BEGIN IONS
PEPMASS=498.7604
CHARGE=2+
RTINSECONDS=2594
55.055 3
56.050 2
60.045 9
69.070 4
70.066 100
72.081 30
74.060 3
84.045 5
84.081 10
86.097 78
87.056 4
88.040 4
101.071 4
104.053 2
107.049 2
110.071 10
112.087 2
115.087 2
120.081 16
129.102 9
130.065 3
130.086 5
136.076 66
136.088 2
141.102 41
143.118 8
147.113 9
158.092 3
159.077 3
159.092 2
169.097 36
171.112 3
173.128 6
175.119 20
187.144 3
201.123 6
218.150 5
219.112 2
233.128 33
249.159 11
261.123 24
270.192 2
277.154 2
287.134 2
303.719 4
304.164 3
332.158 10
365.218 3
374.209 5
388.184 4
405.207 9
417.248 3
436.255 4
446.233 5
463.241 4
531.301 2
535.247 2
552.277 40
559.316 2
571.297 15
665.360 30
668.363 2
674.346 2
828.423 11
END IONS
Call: APYIFTER
ID confidence: near certain, 99%
Precursor error: -1.4 ppm
Cleavages seen: 7 of 7
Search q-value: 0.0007
Organism: Fructobacillus tropaeoli
Termini: one end was not made by the enzyme
Stretches of unproven order: none
Peak identities:
70.066 immonium P
74.060 immonium T
84.045 immonium E-H2O
86.097 immonium L/I
112.087 immonium R-NH3
120.081 immonium F
136.076 immonium Y
141.102 a2
158.092 y1-NH3
169.097 b2
175.119 y1
233.128 internal-PY-CO
249.159 internal-YI-CO
261.123 internal-PY
277.154 internal-YI
287.134 y2-NH3
304.164 y2
332.158 b3
374.209 internal-PYI
388.184 y3-NH3
405.207 y3
463.241 y7++
535.247 y4-NH3
552.277 y4
665.360 y5
828.423 y6

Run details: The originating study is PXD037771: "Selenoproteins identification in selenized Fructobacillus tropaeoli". Source species: Fructobacillus tropaeoli. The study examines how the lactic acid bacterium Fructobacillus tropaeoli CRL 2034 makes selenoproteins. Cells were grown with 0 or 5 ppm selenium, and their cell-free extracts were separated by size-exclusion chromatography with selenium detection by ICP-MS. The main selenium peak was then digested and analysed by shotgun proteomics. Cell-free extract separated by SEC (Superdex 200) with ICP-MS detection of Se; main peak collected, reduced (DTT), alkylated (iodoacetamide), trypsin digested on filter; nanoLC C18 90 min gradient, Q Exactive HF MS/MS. Recorded for this sample: strain: CRL 2034; material: cell-free extract; medium: MRSf; time: 24 h growth; extract: size-exclusion chromatography selenium peak fraction, trypsin digest. Peptides were produced with trypsin as the protease. Measured on Q Exactive HF (HCD).